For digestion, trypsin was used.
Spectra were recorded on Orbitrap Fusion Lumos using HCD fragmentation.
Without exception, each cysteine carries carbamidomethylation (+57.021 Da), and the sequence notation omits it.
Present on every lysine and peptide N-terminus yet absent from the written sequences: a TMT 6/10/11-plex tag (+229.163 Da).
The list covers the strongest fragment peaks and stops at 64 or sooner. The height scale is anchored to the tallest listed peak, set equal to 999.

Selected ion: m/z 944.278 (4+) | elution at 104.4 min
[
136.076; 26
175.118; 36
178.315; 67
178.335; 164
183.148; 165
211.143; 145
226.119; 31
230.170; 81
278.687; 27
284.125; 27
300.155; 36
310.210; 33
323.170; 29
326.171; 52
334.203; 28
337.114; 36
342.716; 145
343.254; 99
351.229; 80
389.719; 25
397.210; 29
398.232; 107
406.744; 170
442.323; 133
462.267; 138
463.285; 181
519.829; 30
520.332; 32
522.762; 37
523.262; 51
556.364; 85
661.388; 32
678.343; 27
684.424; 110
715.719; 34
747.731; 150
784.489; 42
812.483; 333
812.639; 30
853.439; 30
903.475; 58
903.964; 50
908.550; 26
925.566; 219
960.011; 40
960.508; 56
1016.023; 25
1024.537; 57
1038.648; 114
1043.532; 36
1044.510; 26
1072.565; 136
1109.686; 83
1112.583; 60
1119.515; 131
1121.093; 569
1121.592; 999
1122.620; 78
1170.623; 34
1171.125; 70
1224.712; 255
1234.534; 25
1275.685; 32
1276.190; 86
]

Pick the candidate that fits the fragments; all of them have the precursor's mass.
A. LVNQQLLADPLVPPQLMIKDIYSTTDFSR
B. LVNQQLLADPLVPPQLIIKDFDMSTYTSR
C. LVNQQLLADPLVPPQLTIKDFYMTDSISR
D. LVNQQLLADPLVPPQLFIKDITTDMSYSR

C - LVNQQLLADPLVPPQLTIKDFYMTDSISR. Matched fragment ions of the b and y series: 17 for A, 17 for B, 21 for C and 17 for D.

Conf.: 0.99
Fragment ions:
* 1121.59 = y17²⁺+i
* 1121.09 = y17²⁺
* 812.48 = b5
* 1224.71 = b9
* 925.57 = b6
* 183.15 = internal PL-CO
* 747.73 = y17³⁺
* 211.14 = internal PL
* 462.27 = y4
* 1072.57 = y16²⁺
* 442.32 = b2
* 1119.52 = y9
* 1038.65 = b7
* 684.42 = b4
* 343.25 = b1
* 1276.19 = y20²⁺+i
* 556.36 = b3
* 1109.69 = b8
* 230.17 = intact tag
* 1171.13 = y18²⁺+i
* 1112.58 = y17-NH3²⁺
* 903.48 = y13²⁺
* 960.51 = y14²⁺+i
* 326.17 = internal DPL
* 784.49 = a5
* 960.01 = y14²⁺
* 175.12 = y1
* 300.16 = internal LAD
* 1170.62 = y18²⁺
* 310.21 = internal PLV
* 1275.69 = y20²⁺
* 226.12 = internal PQ
* 323.17 = internal PPQ
* 397.21 = internal LADP
* 678.34 = y6
* 284.13 = internal ADP
* 136.08 = immonium Y
* 1234.53 = y10